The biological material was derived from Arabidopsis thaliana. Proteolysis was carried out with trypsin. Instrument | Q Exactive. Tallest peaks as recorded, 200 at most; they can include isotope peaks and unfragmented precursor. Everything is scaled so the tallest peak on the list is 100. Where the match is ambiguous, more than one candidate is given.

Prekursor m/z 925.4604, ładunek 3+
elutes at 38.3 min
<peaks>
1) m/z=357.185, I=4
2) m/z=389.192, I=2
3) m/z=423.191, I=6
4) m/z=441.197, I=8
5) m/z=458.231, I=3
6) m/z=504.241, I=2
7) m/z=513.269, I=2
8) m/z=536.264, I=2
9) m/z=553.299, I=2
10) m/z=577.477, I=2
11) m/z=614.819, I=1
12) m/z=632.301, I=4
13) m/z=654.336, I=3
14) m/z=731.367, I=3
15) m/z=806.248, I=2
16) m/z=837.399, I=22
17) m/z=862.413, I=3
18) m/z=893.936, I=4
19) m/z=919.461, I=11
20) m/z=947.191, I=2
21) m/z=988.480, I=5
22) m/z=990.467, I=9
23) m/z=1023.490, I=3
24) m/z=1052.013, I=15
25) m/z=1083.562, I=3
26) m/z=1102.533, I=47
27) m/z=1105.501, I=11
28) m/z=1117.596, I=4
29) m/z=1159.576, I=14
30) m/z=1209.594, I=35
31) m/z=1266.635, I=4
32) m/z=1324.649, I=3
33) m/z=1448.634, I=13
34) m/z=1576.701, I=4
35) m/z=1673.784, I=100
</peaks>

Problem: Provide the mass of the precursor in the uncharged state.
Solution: By the relation M = (m/z − 1.00728) × 3, M is 2773.359 Da.

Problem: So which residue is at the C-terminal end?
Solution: It is arginine (R).

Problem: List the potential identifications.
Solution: QDITITGASTLPKDEVDQMVQEAER
Assignment confidence: almost certain, 99%

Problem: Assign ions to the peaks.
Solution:
- y4, 504.241
- y5, 632.301
- y6, 731.367
- y7, 862.413
- y8, 990.467
- y9, 1105.501
- y12, 1448.634
- y13, 1576.701
- y14, 1673.784
- y14++, 837.399
- y15++, 893.936
- y18++, 1023.490
- y19++, 1052.013
- y20++, 1102.533
- y22++, 1209.594
- b4, 458.231
- b10, 988.480
- y3-H2O, 357.185
- y7-NH3++, 423.191
- b4-NH3, 441.197
- b5-H2O, 553.299
- b6-H2O, 654.336
- b11-H2O, 1083.562
- parent-H2O+++, 919.461

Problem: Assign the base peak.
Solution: m/z 1673.784 is labelled y14, which refers to the last 14 residues (PKDEVDQMVQEAER), charge 1+.

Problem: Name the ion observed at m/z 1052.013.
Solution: The signal at m/z 1052.013 is annotated y19++: the last 19 residues (GASTLPKDEVDQMVQEAER), charge 2+.